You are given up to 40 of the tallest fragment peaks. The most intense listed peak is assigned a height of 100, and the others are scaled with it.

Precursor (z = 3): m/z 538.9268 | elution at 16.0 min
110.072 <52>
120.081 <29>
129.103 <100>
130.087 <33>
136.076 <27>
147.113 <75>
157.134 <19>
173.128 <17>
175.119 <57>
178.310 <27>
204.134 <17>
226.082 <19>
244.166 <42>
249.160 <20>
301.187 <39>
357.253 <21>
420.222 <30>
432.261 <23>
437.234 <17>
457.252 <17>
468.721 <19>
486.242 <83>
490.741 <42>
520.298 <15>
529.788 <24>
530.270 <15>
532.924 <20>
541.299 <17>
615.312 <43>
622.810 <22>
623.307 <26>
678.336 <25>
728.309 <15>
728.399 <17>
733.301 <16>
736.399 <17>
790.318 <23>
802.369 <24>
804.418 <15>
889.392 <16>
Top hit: QNQGEGQHLQNSFK (confidence 0.90)
Mass error: +2.4 ppm
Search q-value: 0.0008
Taxon: Homo sapiens
Precursor neutral mass: 1613.759 Da
Order taken from the database: Q1-Q3, G4-Q7, Q10-F13
Fragment ions:
ion	m/z
immonium H	110.072
immonium F	120.081
y1-H2O+	129.103
y1-NH3+	130.087
y1+	147.113
b2-NH3+	226.082
y7++	437.234
precursor-H2O+++	532.924
y11++	622.810
y5+	623.307
y6+	736.399

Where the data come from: Biological source: Homo sapiens. Sample conditions: strain: HepG2; material: cells; genotype: ectopic expression of FLAG-tagged insulin receptor; extract: anti-FLAG immunoprecipitation of insulin receptor, on-bead trypsin digest. Digestion: trypsin. Fragmentation by HCD; spectra measured on Orbitrap Fusion Lumos.